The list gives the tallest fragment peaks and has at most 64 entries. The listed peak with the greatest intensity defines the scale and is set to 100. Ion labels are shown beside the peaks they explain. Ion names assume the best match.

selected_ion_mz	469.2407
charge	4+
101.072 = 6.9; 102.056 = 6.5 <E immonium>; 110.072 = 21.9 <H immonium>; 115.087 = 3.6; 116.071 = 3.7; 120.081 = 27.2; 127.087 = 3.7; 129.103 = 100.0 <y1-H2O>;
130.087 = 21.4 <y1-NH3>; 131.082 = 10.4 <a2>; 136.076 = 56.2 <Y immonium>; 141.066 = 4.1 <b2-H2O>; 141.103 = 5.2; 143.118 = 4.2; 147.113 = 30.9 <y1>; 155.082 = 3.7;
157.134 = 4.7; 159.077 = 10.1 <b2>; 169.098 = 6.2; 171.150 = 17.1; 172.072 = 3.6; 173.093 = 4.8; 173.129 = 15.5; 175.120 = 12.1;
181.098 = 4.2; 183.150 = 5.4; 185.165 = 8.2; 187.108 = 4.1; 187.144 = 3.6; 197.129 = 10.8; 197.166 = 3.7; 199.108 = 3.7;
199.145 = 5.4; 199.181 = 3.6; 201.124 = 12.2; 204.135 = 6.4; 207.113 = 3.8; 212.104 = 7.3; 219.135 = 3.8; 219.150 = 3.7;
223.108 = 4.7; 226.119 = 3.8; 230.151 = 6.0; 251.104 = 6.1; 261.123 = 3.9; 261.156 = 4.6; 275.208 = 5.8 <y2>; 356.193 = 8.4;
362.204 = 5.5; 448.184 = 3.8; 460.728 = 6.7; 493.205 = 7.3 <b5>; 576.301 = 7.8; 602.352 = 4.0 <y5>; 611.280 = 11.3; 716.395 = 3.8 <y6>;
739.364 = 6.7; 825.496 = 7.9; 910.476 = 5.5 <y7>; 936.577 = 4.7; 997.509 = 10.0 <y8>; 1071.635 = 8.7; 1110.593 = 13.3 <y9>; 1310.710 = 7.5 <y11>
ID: ASGNYATVISH[Carbamidomethyl]NPETKK
Certainty: probable
Theoretical neutral mass: 1872.9330 Da | Error: +0.4 ppm | Explained intensity: 50% | Bond coverage: 10 of 16 | Measured neutral mass: 1872.934 Da

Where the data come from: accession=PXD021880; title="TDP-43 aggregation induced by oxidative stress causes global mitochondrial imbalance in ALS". Organism(s): Mus musculus. Digestion enzyme: trypsin. Measurements were performed with Q Exactive HF as the instrument. The software merged each recognised isotope cluster into one peak at charge 1.